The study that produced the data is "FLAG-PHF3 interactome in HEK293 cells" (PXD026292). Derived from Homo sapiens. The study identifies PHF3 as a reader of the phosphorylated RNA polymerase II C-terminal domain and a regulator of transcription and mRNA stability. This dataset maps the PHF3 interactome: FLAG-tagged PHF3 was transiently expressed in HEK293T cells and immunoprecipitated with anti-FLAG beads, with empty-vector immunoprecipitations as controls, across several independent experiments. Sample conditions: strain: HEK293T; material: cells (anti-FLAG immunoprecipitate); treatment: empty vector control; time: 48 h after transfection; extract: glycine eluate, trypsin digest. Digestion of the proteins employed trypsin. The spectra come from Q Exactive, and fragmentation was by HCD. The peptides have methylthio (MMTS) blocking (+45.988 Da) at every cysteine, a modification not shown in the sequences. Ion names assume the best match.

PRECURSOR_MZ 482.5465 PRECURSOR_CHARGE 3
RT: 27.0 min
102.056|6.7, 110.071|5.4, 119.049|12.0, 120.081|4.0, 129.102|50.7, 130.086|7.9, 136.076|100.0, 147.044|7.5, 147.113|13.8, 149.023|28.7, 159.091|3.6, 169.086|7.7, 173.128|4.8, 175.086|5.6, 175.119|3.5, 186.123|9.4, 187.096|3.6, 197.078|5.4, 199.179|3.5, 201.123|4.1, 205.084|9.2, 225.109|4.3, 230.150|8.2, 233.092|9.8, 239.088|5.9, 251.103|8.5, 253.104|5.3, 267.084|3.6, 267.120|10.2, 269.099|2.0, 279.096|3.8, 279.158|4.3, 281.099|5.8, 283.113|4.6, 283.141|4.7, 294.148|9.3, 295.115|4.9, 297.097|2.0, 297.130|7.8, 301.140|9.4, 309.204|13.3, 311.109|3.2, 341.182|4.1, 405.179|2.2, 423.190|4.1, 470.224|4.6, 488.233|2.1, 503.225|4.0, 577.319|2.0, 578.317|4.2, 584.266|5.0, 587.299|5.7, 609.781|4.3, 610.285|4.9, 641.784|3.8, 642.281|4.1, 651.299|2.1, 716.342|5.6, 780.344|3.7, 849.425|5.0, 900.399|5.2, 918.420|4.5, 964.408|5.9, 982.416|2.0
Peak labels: immonium Y 136.076; y_1-H2O 129.102; y_1 147.113; y_2 294.148; a_2 251.103; y_2-CH4SO 230.150; y_1-NH3 130.086; immonium E 102.056; y_7-H2O 964.408; y_5-CH4SO 587.299; y_6-CH4SO 716.342; y_9^2+ 584.266; y_10-CH4SO^2+ isotope 610.285; y_7-CH4SO 918.420; y_10-CH4SO^2+ 609.781; y_3 423.190; y_10^2+ isotope 642.281; int(DGKW[Oxidation]) 503.225; b_2 279.096; y_10^2+ 641.784; y_6 780.344; immonium W 159.091; y_3-H2O 405.179; y_4-CH4SO 488.233; y_5 651.299; y_7 982.416
Rank 1: YDGKW[Oxidation]EVEEM[Oxidation]K (0.90)
Mods: oxidation on W5 and oxidation on M10
Formula: C63H92N14O23S
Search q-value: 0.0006
Organism: Homo sapiens
Stretches of unproven order: G3-K4, V7-E8